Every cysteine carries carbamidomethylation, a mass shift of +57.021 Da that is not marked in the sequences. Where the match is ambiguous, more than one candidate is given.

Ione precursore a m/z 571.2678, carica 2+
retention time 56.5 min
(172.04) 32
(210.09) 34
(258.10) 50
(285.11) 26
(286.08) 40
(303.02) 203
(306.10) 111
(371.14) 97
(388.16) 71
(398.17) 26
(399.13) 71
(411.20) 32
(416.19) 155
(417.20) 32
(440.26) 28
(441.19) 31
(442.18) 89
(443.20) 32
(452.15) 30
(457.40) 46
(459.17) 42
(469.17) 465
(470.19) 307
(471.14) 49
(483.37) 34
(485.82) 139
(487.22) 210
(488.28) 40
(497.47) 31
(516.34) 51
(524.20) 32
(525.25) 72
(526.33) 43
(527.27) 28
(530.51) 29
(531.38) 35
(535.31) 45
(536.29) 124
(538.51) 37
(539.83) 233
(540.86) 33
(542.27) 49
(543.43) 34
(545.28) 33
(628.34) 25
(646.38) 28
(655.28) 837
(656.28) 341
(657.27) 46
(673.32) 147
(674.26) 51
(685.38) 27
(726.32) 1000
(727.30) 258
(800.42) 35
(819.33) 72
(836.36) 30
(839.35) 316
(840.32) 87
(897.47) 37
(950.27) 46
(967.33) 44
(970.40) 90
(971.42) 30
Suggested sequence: GNMLAWYMR
Chance of being right: 0.99
Elemental formula: C51H76N14O12S2
Share of listed intensity explained: 72%
Bond coverage: 7 of 8
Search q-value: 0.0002
Source protein: Uncharacterized protein (TCDM_10537, V5D2Y5)
Organism: Trypanosoma cruzi
Annotation:
b2 172.04
b3-H2O 285.11
b3-NH3 286.08
b3 303.02
y2 306.10
a4 388.16
b4-H2O 398.17
b4-NH3 399.13
b4 416.19
b4 iso1 417.20
y3-NH3 452.15
a5 459.17
y3 469.17
y7²⁺ 485.82
b5 487.22
b5 iso1 488.28
y4 655.28
y4 iso1 656.28
b6 673.32
b6 iso1 674.26
y5 726.32
y5 iso1 727.30
b7-NH3 819.33
b7 836.36
y6 839.35
y6 iso1 840.32
b8-NH3 950.27
b8 967.33
y7 970.40
y7 iso1 971.42

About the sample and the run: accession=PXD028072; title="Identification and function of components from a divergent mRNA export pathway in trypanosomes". Organism of origin: Trypanosoma cruzi Dm28c. Conditions of this sample: strain: Dm28c; genotype: wild type. Digestion was done with trypsin. MS used: LTQ Orbitrap XL ETD. Fragment masses are of low resolution, good to about 0.5 m/z.